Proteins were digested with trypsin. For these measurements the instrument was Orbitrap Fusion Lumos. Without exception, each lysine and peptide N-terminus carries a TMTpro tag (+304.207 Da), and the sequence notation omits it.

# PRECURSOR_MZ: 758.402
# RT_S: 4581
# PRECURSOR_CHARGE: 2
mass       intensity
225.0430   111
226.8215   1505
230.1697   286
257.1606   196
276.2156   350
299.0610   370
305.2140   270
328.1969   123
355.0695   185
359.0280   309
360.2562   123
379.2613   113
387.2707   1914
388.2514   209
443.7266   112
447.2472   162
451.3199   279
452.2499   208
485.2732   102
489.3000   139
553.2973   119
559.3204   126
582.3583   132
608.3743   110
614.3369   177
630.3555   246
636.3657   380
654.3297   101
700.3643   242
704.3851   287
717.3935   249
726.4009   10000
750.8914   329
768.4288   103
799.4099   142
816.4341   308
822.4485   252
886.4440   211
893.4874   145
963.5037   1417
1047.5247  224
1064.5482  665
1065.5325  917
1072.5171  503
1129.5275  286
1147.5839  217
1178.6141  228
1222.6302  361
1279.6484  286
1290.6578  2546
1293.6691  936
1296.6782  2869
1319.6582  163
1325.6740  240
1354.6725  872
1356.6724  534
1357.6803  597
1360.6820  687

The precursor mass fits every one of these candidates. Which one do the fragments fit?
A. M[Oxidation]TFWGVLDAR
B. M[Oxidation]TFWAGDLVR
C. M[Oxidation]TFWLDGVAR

Option B. Count the b and y ions that match: 8 for A, 11 for B and 8 for C.

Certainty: 99%
Assigned peaks: y2-17 at 257.16, tag ion at 305.21, y3 at 387.27, b1 at 452.25, y4-17 at 485.27, b2-64 at 489.30, b2 at 553.30, y5 at 559.32, y6 at 630.36, b3-64 at 636.37, b3 at 700.36, precursor-64(2+) at 726.40, y7-17 at 799.41, y7 at 816.43, b4-64 at 822.45, b4 at 886.44, b5-64 at 893.49, y8 at 963.50, y9-17 at 1047.52, y9 at 1064.55, b7-64 at 1065.53, b7 at 1129.53, b8-64 at 1178.61